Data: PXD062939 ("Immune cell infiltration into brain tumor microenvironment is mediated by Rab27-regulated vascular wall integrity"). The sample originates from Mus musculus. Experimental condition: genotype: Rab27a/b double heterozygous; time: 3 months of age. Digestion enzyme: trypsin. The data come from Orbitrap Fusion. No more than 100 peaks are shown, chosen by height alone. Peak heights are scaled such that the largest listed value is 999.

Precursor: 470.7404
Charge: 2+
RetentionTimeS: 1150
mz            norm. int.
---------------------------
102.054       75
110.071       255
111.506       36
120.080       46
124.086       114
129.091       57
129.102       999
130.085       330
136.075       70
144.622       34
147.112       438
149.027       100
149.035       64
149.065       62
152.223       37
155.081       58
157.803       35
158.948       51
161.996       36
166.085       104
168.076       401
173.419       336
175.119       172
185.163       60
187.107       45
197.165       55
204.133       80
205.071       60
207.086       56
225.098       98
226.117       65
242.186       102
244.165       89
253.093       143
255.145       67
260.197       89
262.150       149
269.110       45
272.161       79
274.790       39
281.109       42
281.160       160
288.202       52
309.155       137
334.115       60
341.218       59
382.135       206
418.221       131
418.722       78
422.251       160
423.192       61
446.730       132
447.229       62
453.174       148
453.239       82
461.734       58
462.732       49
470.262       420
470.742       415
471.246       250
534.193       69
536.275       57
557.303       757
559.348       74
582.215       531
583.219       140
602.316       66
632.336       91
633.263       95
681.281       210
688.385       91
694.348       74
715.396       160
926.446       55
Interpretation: (+27.99)-SHEAEVLK (confidence 85%); or anything else (confidence 15%)
Chemical formula: C40H65N11O15 | Precursor mass error: +0.1 ppm | Bonds covered: 6 of 7 | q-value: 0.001 | Source protein: Stathmin (Stmn1, P54227) | Precursor neutral mass: 939.466 Da | Order not fixed by the main ion series: S1-H2
Marked peaks: y1-H2O at 129.102 | b5 at 582.215 | y1 at 147.112 | precursor++ at 470.742 | y1-NH3 at 130.085 | imm. H at 110.071 | precursor++ M+1 at 471.246 | b6 at 681.281 | b3 at 382.135 | b4 at 453.174 | b2 at 253.093 | b5 M+1 at 583.219 | y2-H2O at 242.186 | a2 at 225.098 | y6 at 688.385 | y2 at 260.197 | imm. E at 102.054 | y5 at 559.348 | precursor-H2O++ at 461.734